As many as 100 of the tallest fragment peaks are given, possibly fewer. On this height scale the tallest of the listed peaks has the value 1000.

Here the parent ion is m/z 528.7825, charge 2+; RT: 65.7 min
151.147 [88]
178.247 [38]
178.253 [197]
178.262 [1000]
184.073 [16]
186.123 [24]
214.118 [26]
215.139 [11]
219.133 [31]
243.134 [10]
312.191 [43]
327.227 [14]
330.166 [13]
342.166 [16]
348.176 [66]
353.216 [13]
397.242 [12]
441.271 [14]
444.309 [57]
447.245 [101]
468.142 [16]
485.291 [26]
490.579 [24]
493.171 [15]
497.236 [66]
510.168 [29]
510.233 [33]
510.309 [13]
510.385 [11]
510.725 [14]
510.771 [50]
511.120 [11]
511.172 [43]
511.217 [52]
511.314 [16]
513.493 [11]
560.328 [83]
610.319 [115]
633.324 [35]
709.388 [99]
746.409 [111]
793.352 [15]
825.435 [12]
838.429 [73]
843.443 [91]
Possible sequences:
1. NVPGEIVESL, 99%
Modifications: none; Calculated monoisotopic mass: 1055.5499 Da; Precursor error: +0.5 ppm; Share of listed intensity explained: 28%; Protein: Beta-casein (CSN2, P02666); Organism: Bos taurus; Neutral mass: 1055.550 Da
Annotation: a2 at 186.12; b2 at 214.12; y2 at 219.13; y3-H2O at 330.17; y3 at 348.18; y4 at 447.25; b5 at 497.24; y5 at 560.33; b6 at 610.32; b7 at 709.39; y8-H2O at 825.44; b8 at 838.43; y8 at 843.44

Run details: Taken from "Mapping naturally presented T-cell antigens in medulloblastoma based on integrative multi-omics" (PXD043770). Material from Homo sapiens was analysed. Experimental condition: material: brain tumor tissue; clinical group: medulloblastoma; extract: HLA class I immunoprecipitation (W6/32). No protease was used to prepare these peptides. Acquisition: CID on Orbitrap Fusion Lumos.